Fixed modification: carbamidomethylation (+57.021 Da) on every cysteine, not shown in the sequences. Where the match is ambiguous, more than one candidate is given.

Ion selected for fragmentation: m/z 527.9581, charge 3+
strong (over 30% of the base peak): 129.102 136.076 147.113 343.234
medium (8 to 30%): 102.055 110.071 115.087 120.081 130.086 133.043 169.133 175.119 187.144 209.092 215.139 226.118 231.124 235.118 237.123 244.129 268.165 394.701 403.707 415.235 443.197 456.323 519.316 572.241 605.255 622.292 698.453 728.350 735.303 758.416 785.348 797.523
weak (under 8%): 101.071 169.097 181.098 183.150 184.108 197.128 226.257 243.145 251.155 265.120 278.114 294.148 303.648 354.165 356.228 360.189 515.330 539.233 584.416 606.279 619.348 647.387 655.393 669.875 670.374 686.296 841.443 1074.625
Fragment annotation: 129.102 y1-H2O+ | 130.086 y1-NH3+ | 136.076 Imm-Y | 147.113 y1+ | 226.118 b2-H2O+ | 244.129 b2+ | 343.234 y3+ | 356.228 internal NKL | 456.323 y4+ | 584.416 y5+ | 605.255 b5-NH3+ | 619.348 y10++ | 622.292 b5+ | 669.875 y11++ | 670.374 y11++ 13C | 698.453 y6+ | 785.348 b6+ | 797.523 y7+ | 1074.625 y9+
Peptide matches:
  DKTYNYVNKLPVK [0.99]
Calculated monoisotopic mass: 1580.8562 Da | Mass error: -2.4 ppm | Bonds covered: 10 of 12 | Stretches of unproven order: D1-K2, P11-V12
Probably co-isolated: GRNDEYCFNMM[Oxidation]K, 3+, precursor 527.55. Ions: 294.148 y2+ | 443.197 b4+ | 539.233 y4+ | 572.241 b5+ | 686.296 y5+ | 735.303 b6+

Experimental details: The peptides come from proteins digested with trypsin. Acquired on Orbitrap Exploris 480.